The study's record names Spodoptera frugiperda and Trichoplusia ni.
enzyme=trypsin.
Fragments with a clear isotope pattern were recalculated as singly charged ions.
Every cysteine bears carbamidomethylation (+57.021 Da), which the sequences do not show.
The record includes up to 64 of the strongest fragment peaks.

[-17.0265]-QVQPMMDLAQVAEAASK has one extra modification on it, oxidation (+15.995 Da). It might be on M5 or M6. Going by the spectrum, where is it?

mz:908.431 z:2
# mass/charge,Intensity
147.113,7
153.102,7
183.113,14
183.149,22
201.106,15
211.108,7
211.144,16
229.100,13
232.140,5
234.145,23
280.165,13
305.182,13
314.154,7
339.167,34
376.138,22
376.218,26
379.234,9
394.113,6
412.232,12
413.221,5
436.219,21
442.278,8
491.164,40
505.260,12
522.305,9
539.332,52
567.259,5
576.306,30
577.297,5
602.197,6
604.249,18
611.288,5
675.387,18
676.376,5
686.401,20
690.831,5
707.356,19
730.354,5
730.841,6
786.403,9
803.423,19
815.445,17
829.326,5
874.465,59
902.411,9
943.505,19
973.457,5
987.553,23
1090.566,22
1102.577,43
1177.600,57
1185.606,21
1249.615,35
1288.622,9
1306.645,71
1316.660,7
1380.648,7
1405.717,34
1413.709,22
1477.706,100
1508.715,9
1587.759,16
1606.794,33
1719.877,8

M6 is the site: [-17.0265]-QVQPMM[+15.9949]DLAQVAEAASK. Looking at b5+ at 567.259 and y12+ at 1249.615, the match is with M6, not with M5.

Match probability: 0.99
Ions assigned: 147.113 [y1+]; 183.113 [a2+]; 201.106 [PM-CO internal]; 211.108 [b2+]; 229.100 [PM internal]; 234.145 [y2+]; 305.182 [y3+]; 339.167 [b3+]; 376.138 [PMM[+15.9949] internal]; 376.218 [y4+]; 394.113 [MM[+15.9949]D internal]; 436.219 [b4+]; 491.164 [PMM[+15.9949]D internal]; 505.260 [y5+]; 567.259 [b5+]; 576.306 [y6+]; 604.249 [PMM[+15.9949]DL internal]; 690.831 [y13++]; 730.354 [y14-H2O++]; 730.841 [y14-NH3++]; 786.403 [y8-NH3+]; 803.423 [y8+]; 829.326 [b7+]; 874.465 [y9+]; 987.553 [y10+]; 1102.577 [y11+]; 1185.606 [y12-CH4SO+]; 1249.615 [y12+]; 1316.660 [y13-CH4SO+]; 1380.648 [y13+]; 1413.709 [y14-CH4SO+]; 1477.706 [y14+]; 1587.759 [y15-H2O+]